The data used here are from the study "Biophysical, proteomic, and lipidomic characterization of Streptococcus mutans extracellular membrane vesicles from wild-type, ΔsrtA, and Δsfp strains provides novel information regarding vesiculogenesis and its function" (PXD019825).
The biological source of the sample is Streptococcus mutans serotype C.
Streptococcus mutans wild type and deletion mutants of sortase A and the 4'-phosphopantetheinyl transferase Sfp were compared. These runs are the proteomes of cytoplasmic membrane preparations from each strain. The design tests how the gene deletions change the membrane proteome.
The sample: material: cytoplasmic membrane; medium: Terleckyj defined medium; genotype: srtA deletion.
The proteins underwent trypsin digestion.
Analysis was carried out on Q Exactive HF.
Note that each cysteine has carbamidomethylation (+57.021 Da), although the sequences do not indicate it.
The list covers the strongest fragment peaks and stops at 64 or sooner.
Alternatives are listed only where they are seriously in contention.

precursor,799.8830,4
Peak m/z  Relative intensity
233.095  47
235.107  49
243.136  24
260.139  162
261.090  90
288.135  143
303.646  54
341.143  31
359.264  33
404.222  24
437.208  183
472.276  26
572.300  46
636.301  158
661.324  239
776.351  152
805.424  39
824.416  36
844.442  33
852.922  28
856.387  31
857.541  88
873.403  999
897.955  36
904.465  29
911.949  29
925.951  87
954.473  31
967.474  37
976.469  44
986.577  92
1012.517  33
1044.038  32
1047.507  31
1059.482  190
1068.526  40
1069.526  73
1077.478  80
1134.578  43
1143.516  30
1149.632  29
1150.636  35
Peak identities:
404.222,y3
661.324,y5
776.351,y6
873.403,y7
437.208,y7++
1059.482,y8
288.135,b2
1077.478,b9
925.951,b15++
976.469,b16++
1069.526,b17++
856.387,y7-NH3
967.474,b16-H2O++
260.139,a2
341.143,int. PDQ
First choice: TWTQSTEKDFRPLLM(ox)TWWPDQETQR
Estimated probability: 90%
PTMs: oxidation on M15 | Theoretical neutral mass: 3195.5084 Da | Error: -1.7 ppm | Intensity explained: 67% | Bond coverage: 9 of 24 | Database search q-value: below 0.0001 | Protein match: Glucosyltransferase-SI (gtfC, P13470) | Taxon: Streptococcus mutans | Neutral mass: 3195.503 Da